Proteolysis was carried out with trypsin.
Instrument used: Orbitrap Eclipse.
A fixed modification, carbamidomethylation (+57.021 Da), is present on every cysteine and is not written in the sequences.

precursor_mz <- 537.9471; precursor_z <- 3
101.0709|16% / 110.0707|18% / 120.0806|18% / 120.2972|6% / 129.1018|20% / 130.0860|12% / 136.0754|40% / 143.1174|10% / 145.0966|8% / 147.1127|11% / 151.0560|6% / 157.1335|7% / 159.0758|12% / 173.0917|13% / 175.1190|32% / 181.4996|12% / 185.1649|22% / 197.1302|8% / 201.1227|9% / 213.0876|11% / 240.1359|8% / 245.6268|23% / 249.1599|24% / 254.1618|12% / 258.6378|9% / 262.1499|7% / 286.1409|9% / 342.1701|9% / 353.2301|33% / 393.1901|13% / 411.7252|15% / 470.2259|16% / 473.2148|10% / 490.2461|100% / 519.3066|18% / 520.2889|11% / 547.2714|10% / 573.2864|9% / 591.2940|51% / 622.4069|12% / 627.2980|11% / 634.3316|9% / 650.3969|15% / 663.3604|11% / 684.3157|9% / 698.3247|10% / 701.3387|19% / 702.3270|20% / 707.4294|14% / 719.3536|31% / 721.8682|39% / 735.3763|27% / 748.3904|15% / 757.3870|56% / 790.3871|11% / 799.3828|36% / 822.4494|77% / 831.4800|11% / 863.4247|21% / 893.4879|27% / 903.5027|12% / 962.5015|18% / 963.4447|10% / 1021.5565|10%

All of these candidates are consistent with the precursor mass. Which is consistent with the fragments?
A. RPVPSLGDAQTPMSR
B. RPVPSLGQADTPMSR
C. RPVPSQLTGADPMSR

A; RPVPSLGDAQTPMSR. The counts of b and y ions that match are 16 for A, 12 for B and 8 for C.

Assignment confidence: near certain
Peak annotations: 101.07 imm(Q), 175.12 y1, 197.13 PV internal, 201.12 SL internal, 245.63 y4 2+, 254.16 b2, 262.15 y2, 286.14 LGD internal, 353.23 b3, 393.19 y3, 411.73 b8 2+, 470.23 PSLGD internal, 473.21 y4-NH3, 490.25 y4, 519.31 b5-H2O, 520.29 b5-NH3, 573.29 y5-H2O, 591.29 y5, 622.41 a6, 650.40 b6, 701.34 y6-H2O, 702.33 y6-NH3, 707.43 b7, 719.35 y6, 790.39 y7, 822.45 b8, 893.49 b9, 1021.56 b10